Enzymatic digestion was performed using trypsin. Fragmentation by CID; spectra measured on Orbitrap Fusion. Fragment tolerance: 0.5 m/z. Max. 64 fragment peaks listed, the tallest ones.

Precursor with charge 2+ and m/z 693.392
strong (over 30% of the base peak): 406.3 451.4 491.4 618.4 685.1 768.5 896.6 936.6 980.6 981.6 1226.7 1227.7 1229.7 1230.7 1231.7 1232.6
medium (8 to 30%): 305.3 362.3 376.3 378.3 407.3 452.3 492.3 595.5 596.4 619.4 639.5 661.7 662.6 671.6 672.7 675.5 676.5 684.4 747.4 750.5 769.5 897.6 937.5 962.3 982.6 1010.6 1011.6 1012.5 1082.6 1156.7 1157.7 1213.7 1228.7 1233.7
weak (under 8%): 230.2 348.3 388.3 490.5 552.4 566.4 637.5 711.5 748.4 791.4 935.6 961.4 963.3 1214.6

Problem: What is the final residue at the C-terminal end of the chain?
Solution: Lysine, written K.

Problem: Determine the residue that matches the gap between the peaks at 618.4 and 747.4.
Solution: Here the gap is 129.0, a match for glutamate (E) with its residue mass of 129.0.

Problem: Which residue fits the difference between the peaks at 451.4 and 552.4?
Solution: The gap comes to 101.0. The residue that fits is threonine (T), residue mass 101.0.

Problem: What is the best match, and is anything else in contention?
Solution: [TMTpro]-TPDESTK[TMTpro], probability 95%

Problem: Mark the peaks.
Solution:
m/z 980.6: y6
m/z 406.3: b1
m/z 981.6: y6 isotope
m/z 451.4: y1
m/z 768.5: y4
m/z 618.4: b3
m/z 684.4: parent-H2O++
m/z 639.5: y3
m/z 769.5: y4 isotope
m/z 619.4: b3 isotope
m/z 747.4: b4
m/z 750.5: y4-H2O
m/z 407.3: b1 isotope
m/z 452.3: y1 isotope
m/z 378.3: a1
m/z 935.6: b6
m/z 552.4: y2
m/z 748.4: b4 isotope

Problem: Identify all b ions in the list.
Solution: b1, b3, b4 and b6.

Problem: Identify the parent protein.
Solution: Ankyrin repeat and LEM domain-containing protein 2 (ANKLE2, Q86XL3), residues 751 to 757.

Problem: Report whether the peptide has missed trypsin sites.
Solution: Count: 0.